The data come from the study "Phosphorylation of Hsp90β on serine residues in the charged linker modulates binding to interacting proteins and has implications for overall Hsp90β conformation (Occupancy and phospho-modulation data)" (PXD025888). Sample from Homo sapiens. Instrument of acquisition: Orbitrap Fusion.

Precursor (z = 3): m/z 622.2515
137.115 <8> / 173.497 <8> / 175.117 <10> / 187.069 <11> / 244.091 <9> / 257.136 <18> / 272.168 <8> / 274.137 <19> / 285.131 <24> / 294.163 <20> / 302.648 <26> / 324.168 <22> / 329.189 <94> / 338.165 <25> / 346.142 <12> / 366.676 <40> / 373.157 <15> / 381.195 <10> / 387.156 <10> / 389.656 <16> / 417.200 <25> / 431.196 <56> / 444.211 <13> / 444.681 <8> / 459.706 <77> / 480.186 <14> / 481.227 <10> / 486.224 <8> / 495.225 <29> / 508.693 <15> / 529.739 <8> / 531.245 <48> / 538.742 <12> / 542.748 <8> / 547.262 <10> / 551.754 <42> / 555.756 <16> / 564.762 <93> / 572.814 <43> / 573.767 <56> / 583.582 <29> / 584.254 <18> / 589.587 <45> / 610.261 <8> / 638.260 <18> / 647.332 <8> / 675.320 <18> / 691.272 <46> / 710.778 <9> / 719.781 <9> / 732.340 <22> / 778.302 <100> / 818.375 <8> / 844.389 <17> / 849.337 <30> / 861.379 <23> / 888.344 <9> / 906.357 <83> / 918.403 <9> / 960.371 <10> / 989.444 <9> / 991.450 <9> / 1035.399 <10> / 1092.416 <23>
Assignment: HRSPS(ph)GAGEGASC(cam)SDGPR
Confidence in the match: moderate
Could also be: HRS(ph)PSGAGEGASC(cam)SDGPR (very low)
The fragments leave the site open.
Protein match: G protein-regulated inducer of neurite outgrowth 1 (GPRIN1, Q7Z2K8); Organism: Homo sapiens; Observed mass: 1863.733 Da
Peak annotations (top candidate):
y1: 175.117
y2: 272.168
y3: 329.189
y4: 444.211
y5: 531.245
y6: 691.272
y6 2+: 346.142
y7: 778.302
y7 2+: 389.656
y8: 849.337
y9: 906.357
y10: 1035.399
y11: 1092.416
b2: 294.163
b3: 381.195
b7 2+: 387.156
b9 2+: 480.186
b10 2+: 508.693
y9-H2O: 888.344
y9-H2O 2+: 444.681
b5-H3PO4: 547.262
b5-H3PO4 2+: 274.137
b6-H3PO4 2+: 302.648
b7-H3PO4: 675.320
b7-H3PO4 2+: 338.165
b8-H3PO4: 732.340
b8-H3PO4 2+: 366.676
b9-H3PO4: 861.379
b9-H3PO4 2+: 431.196
b10-H3PO4: 918.403
b10-H3PO4 2+: 459.706
b11-H3PO4: 989.444
b11-H3PO4 2+: 495.225
b12-H3PO4 2+: 538.742
b15-H3PO4 2+: 719.781
precursor-H3PO4 3+: 589.587
internal GE: 187.069
internal GEG: 244.091